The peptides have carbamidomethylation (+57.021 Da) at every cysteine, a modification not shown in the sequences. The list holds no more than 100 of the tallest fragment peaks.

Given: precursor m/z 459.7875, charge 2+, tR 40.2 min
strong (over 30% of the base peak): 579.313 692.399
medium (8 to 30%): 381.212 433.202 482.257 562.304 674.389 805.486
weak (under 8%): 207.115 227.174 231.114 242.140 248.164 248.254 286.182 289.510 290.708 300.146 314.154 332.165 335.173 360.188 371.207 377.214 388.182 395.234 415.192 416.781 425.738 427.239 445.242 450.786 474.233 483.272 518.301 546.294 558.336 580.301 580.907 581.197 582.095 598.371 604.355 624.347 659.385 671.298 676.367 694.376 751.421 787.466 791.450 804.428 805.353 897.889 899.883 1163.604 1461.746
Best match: ILLPSFTK [99%]
PTMs: none
Monoisotopic mass: 917.5586 Da
Error: +2.0 ppm
Share of listed intensity explained: 62%
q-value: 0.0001
Fragment assignments:
- 692.399: y6
- 579.313: y5
- 805.486: y7
- 674.389: y6-H2O
- 482.257: y4
- 227.174: b2
- 395.234: y3
- 248.164: y2
- 450.786: p-H2O^2
- 445.242: int(LPSF)
- 377.214: y3-H2O
- 787.466: y7-H2O

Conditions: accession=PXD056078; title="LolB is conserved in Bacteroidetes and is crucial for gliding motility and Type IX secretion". Sample source (organism): Flavobacterium johnsoniae. The peptides result from digestion with trypsin. Acquired on timsTOF Pro.